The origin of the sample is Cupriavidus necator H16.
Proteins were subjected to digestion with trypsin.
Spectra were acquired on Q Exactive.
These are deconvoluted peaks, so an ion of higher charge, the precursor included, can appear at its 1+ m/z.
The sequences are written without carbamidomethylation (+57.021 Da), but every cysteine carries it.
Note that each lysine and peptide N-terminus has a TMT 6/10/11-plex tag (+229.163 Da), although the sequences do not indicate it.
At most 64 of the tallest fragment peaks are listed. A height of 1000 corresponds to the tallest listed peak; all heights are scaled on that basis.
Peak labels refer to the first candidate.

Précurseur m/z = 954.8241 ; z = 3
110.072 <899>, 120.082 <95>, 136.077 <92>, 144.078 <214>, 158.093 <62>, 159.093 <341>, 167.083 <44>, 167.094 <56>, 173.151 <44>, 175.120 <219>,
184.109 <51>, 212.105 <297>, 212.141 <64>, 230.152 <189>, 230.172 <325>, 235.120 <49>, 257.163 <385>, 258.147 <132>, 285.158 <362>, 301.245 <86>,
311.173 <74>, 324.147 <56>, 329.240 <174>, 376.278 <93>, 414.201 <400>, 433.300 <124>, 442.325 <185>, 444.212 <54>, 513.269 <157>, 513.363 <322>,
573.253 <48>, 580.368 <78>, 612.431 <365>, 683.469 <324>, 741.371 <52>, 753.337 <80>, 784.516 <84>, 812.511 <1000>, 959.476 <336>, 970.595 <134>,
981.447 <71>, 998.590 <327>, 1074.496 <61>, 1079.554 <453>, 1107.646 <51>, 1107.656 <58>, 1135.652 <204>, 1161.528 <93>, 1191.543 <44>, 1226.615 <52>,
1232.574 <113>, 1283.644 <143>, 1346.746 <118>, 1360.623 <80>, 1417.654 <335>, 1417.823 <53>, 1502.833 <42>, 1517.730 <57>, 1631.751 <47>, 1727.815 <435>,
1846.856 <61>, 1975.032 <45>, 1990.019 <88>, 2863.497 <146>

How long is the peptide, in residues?
24 amino acid residues.

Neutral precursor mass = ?
Using (m/z − 1.00728) × 3, the mass is 2861.450 Da.

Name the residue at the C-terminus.
Arginine (R).

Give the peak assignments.
175.12 [y1] | 741.37 [y5] | 959.48 [y7] | 1074.50 [y8] | 1161.53 [y9] | 1232.57 [y10] | 1360.62 [y12] | 1417.65 [y13] | 1727.82 [y16] | 329.24 [b1] | 442.33 [b2] | 513.36 [b3] | 612.43 [b4] | 683.47 [b5] | 812.51 [b6] | 998.59 [b7] | 1135.65 [b8] | 1346.75 [b10] | 1502.83 [b12] | 1975.03 [b18] | 158.09 [y1-NH3] | 1846.86 [y17-H2O] | 301.25 [a1] | 784.52 [a6] | 970.60 [a7] | 1107.66 [a8] | 184.11 [int. PN-CO] | 212.11 [int. PN] | 235.12 [int. HP] | 285.16 [int. VGGA] | 311.17 [int. PNV] | 324.15 [int. WH] | 110.07 [imm(H)] | 120.08 [imm(F)] | 136.08 [imm(Y)] | 159.09 [imm(W)] | 230.17 [tag ion]

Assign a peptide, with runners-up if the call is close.
VLAVAEWHPNVGGAASDAFYQQFR
Match confidence: secure

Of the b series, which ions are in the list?
b1, b2, b3, b4, b5, b6, b7, b8, b10, b12 and b18.

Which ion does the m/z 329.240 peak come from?
The peak at m/z 329.240 belongs to b1, i.e. the first residue (V), charge 1+.